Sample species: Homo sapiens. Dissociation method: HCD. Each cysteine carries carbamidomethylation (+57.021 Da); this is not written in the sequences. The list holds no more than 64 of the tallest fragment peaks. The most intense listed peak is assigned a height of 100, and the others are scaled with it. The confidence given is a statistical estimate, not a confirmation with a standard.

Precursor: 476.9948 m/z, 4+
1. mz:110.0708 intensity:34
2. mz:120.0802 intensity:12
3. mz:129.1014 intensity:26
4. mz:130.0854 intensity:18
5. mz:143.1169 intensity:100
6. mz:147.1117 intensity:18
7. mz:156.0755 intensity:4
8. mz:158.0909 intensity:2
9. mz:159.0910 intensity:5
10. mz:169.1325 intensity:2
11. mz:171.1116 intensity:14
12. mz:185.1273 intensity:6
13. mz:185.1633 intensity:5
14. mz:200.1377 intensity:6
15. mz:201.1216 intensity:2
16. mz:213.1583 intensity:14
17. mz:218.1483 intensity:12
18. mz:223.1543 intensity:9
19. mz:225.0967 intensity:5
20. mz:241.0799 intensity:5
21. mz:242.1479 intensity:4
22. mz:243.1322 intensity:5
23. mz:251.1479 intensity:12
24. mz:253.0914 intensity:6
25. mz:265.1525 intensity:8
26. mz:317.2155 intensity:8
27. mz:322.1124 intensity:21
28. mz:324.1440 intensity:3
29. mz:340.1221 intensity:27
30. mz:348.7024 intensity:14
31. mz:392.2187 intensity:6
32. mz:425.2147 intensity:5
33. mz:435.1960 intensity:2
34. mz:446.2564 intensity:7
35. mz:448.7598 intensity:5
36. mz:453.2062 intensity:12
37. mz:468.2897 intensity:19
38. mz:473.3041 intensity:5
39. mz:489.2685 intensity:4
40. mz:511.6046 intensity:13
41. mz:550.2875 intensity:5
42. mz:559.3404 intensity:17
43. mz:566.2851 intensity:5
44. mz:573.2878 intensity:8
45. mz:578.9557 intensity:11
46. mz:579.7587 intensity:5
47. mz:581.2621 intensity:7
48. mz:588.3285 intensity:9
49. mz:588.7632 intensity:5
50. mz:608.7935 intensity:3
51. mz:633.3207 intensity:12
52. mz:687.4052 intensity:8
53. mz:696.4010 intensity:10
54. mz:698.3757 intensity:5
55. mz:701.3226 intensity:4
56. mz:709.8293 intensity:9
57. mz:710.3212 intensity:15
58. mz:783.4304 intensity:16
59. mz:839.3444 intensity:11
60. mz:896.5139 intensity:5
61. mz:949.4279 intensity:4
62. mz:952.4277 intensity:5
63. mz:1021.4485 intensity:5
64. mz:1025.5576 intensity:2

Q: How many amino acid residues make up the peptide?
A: 17 residues in total.

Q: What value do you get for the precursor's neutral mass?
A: Evaluating 4 × (m/z − 1.00728) gives 1903.950 Da.

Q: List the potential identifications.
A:
  GLSDHIQEELSHLEVAK, near certain, 99%

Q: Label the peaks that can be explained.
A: 143.1169 = a2+ | 110.0708 = imm. H | 340.1221 = int(SDH) | 129.1014 = y1-H2O+ | 322.1124 = int(SDH-H2O) | 130.0854 = y1-NH3+ | 147.1117 = y1+ | 559.3404 = y5+ | 783.4304 = y7+ | 348.7024 = y6++ | 171.1116 = b2+ | 511.6046 = y13+++ | 453.2062 = int(LSDH) | 251.1479 = int(HI) | 218.1483 = y2+ | 633.3207 = y11-NH3++ | 578.9557 = y15+++ | 696.4010 = y6+ | 223.1543 = int(HI-CO) | 317.2155 = y3+ | 446.2564 = y4+ | 392.2187 = y7++ | 253.0914 = int(DH) | 200.1377 = y2-H2O+ | 225.0967 = int(SH) | 896.5139 = y8+ | 698.3757 = y12++ | 448.7598 = y8++ | 243.1322 = int(EL) | 242.1479 = int(IQ) | 201.1216 = y2-NH3+ | 1025.5576 = y9+

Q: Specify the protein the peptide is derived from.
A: Retrotransposon-derived protein PEG10 (PEG10, Q86TG7), residues 209 to 225.

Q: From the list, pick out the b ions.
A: b2.